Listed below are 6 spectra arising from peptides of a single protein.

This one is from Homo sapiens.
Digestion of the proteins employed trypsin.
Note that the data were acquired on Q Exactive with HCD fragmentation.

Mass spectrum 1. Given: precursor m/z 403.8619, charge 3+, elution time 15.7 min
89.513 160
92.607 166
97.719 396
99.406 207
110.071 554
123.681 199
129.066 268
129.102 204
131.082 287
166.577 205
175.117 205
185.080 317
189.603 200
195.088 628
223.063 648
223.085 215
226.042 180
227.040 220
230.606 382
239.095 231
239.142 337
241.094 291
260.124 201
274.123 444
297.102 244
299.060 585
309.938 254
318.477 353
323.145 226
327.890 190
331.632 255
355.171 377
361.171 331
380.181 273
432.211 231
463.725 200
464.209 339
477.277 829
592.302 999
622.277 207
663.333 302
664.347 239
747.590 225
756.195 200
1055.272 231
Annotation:
477.28 → y4
239.14 → y4 2+
592.30 → y5
663.33 → y6
380.18 → y11 3+
129.07 → b2
323.15 → b4
230.61 → b5 2+
274.12 → b6 2+
129.10 → y1-H2O
463.73 → y9-H2O 2+
464.21 → y9-NH3 2+
110.07 → imm H
Rank 1: AGHGHSADSSRK
Estimated confidence: 0.98

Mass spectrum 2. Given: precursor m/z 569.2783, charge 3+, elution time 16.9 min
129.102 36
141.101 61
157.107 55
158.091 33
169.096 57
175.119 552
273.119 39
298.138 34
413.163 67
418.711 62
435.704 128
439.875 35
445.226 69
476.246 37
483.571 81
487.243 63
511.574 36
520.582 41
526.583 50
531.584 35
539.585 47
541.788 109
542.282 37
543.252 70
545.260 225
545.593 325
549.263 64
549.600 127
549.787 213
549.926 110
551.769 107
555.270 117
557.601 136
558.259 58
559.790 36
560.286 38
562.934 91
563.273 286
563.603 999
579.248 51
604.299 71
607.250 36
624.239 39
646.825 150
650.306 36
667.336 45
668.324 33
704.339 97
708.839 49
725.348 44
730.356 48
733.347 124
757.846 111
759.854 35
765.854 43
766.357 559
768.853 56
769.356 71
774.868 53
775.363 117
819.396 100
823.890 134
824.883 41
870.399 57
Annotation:
175.12 → y1
476.25 → y4
604.30 → y5
733.35 → y6
870.40 → y7
435.70 → y7 2+
775.36 → y14 2+
418.71 → b8 2+
487.24 → b9 2+
551.77 → b10 2+
708.84 → b13 2+
766.36 → b14 2+
157.11 → y1-H2O
158.09 → y1-NH3
273.12 → y2-NH3
819.40 → b8-NH3
543.25 → b10-NH3 2+
650.31 → b12-H2O 2+
757.85 → b14-NH3 2+
563.27 → precursor-H2O 3+
563.60 → precursor-NH3 3+
Rank 1: RGGRQGSHHEQSVDR
Estimated confidence: 0.99

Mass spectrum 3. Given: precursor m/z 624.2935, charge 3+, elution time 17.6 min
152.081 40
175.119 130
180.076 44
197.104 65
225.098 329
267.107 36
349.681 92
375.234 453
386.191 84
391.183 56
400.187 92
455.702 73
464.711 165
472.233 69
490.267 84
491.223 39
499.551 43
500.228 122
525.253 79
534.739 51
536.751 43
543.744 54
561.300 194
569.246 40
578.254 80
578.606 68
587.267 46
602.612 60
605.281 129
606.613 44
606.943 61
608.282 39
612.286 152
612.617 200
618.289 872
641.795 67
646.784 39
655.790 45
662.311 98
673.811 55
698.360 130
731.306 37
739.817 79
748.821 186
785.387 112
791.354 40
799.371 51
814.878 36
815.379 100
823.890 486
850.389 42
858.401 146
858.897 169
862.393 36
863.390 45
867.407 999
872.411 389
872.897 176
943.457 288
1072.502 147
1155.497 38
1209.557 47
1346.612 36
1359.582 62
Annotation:
175.12 → y1
375.23 → y3
490.27 → y4
561.30 → y5
698.36 → y6
349.68 → y6 2+
785.39 → y7
943.46 → y9
472.23 → y9 2+
1072.50 → y10
536.75 → y10 2+
1209.56 → y11
605.28 → y11 2+
1346.61 → y12
673.81 → y12 2+
823.89 → y15 2+
867.41 → y16 2+
578.61 → y16 3+
225.10 → b2
525.25 → b5
662.31 → b6
799.37 → b7
400.19 → b7 2+
464.71 → b8 2+
500.23 → b9 2+
543.74 → b10 2+
587.27 → b11 2+
655.79 → b12 2+
748.82 → b14 2+
814.88 → y15-H2O 2+
815.38 → y15-NH3 2+
858.40 → y16-H2O 2+
858.90 → y16-NH3 2+
391.18 → b7-H2O 2+
455.70 → b8-H2O 2+
491.22 → b9-H2O 2+
534.74 → b10-H2O 2+
1155.50 → b11-H2O
578.25 → b11-H2O 2+
646.78 → b12-H2O 2+
739.82 → b14-H2O 2+
197.10 → a2
618.29 → precursor-H2O 3+
267.11 → internal HE
Rank 1: HSGSRHHEASSHADISR
Estimated confidence: 0.99

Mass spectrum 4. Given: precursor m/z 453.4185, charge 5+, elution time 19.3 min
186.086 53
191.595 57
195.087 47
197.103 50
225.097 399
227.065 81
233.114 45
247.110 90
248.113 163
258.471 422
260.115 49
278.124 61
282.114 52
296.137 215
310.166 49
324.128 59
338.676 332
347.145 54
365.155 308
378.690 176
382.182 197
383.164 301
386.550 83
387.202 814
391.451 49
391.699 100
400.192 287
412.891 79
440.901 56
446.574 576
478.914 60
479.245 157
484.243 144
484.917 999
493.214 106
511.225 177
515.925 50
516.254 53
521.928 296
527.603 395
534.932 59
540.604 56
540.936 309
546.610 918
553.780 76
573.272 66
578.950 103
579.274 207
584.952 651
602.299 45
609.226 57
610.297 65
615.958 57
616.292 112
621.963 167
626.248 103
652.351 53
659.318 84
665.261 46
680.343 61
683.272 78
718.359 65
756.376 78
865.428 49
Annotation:
310.17 → y6 2+
338.68 → y7 2+
387.20 → y8 2+
258.47 → y8 3+
484.24 → y10 2+
412.89 → y12 3+
446.57 → y13 3+
484.92 → y14 3+
527.60 → y15 3+
546.61 → y16 3+
584.95 → y17 3+
225.10 → b2
296.14 → b3
383.16 → b4
511.23 → b5
626.25 → b6
683.27 → b7
602.30 → y6-NH3
659.32 → y7-NH3
756.38 → y8-NH3
378.69 → y8-NH3 2+
553.78 → y11-NH3 2+
718.36 → y14-NH3 2+
278.12 → b3-H2O
365.16 → b4-H2O
493.21 → b5-H2O
247.11 → b5-H2O 2+
609.23 → b6-NH3
665.26 → b7-H2O
197.10 → a2
186.09 → internal GQ
195.09 → internal GH
Rank 1: HSASQDGQDTIRGHPGSSRGGR
Estimated confidence: 0.99

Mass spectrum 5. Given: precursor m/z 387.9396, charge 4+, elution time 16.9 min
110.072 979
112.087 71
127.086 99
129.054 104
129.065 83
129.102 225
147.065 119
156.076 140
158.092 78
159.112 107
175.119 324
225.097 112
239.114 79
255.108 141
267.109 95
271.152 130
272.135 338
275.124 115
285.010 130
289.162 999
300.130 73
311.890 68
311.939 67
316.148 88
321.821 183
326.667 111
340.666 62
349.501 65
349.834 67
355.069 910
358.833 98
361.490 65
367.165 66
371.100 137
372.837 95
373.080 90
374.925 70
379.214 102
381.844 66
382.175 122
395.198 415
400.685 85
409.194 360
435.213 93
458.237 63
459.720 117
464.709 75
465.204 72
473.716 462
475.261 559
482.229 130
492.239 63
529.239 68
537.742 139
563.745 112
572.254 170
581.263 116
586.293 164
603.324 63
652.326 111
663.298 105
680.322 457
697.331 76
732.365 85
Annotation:
175.12 → y1
289.16 → y2
475.26 → y4
603.32 → y5
732.37 → y6
435.21 → y7 2+
271.15 → b3
272.14 → b6 2+
680.32 → b7
340.67 → b7 2+
409.19 → b8 2+
473.72 → b9 2+
316.15 → b9 3+
537.74 → b10 2+
358.83 → b10 3+
581.26 → b11 2+
158.09 → y1-NH3
458.24 → y4-NH3
586.29 → y5-NH3
663.30 → b7-NH3
400.69 → b8-NH3 2+
464.71 → b9-H2O 2+
465.20 → b9-NH3 2+
572.25 → b11-H2O 2+
652.33 → a7
225.10 → internal SH
239.11 → internal HE-CO
267.11 → internal HE
275.12 → internal HH
110.07 → imm H
112.09 → imm R-NH3
Rank 1: GGRQGSHHEQSVNR
Estimated confidence: 0.99

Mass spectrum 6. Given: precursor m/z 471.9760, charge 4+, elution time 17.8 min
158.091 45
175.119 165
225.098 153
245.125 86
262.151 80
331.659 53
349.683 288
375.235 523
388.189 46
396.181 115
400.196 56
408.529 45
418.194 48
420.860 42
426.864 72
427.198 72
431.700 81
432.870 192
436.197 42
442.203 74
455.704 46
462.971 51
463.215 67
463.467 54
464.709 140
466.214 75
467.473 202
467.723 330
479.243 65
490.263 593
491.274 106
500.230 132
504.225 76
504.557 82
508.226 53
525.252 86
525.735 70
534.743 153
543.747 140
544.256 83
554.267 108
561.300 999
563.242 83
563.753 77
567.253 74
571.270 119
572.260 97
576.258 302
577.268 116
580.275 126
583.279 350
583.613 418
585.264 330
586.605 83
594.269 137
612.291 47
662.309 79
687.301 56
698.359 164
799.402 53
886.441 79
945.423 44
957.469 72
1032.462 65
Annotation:
175.12 → y1
262.15 → y2
375.24 → y3
490.26 → y4
561.30 → y5
698.36 → y6
349.68 → y6 2+
799.40 → y7
886.44 → y8
957.47 → y9
479.24 → y9 2+
612.29 → y11 2+
408.53 → y11 3+
554.27 → y15 3+
583.28 → y16 3+
225.10 → b2
525.25 → b5
662.31 → b6
331.66 → b6 2+
464.71 → b8 2+
500.23 → b9 2+
543.75 → b10 2+
594.27 → b11 2+
442.20 → b12 3+
504.23 → b14 3+
158.09 → y1-NH3
245.13 → y2-NH3
508.23 → b5-NH3
455.70 → b8-H2O 2+
534.74 → b10-H2O 2+
585.26 → b11-H2O 2+
467.47 → precursor-H2O 4+
467.72 → precursor-NH3 4+
504.56 → b14 3+ isotope
583.61 → y16 3+ isotope
Rank 1: HSGSRHHEASTHADISR
Estimated confidence: 0.99

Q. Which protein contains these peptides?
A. Filaggrin (FLG, P20930).